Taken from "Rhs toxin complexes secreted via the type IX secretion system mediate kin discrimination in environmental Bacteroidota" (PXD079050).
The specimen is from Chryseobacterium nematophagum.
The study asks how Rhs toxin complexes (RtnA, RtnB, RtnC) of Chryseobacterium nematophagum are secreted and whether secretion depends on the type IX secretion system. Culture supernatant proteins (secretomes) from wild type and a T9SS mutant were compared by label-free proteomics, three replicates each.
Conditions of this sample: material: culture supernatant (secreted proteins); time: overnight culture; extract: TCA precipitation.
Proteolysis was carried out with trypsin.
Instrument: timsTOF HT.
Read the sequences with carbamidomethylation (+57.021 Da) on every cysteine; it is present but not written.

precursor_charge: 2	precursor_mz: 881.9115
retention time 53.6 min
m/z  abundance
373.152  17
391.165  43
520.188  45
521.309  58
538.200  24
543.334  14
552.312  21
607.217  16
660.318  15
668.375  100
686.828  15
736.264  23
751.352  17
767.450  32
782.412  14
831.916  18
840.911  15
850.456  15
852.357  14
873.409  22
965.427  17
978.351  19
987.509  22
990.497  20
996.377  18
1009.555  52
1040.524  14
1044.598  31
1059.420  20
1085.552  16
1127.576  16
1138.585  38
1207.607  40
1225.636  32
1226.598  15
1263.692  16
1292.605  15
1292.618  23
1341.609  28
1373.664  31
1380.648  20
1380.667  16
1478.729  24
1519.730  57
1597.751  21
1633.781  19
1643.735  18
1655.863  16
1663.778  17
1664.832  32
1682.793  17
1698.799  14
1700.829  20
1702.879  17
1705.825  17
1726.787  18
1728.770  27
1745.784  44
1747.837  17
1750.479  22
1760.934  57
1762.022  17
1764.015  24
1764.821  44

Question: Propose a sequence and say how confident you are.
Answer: ENFM(+15.99)SEQNVFNFLK (high, 99%)

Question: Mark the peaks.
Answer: y4 at 521.31 | y5 at 668.38 | y6 at 767.45 | y8 at 1009.56 | y9 at 1138.59 | y10 at 1225.64 | y11(2+) at 686.83 | y12 at 1519.73 | y13 at 1633.78 | b3 at 391.17 | b4 at 538.20 | b8 at 996.38 | y10-H2O at 1207.61 | y12-H2O(2+) at 751.35 | b3-H2O at 373.15 | b4-H2O at 520.19 | b5-H2O at 607.22 | b6-H2O at 736.26 | b8-H2O at 978.35 | prec-NH3(2+) at 873.41

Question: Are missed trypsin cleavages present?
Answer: None were missed.

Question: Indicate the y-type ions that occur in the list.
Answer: y4, y5, y6, y8, y9, y10, y11, y12 and y13.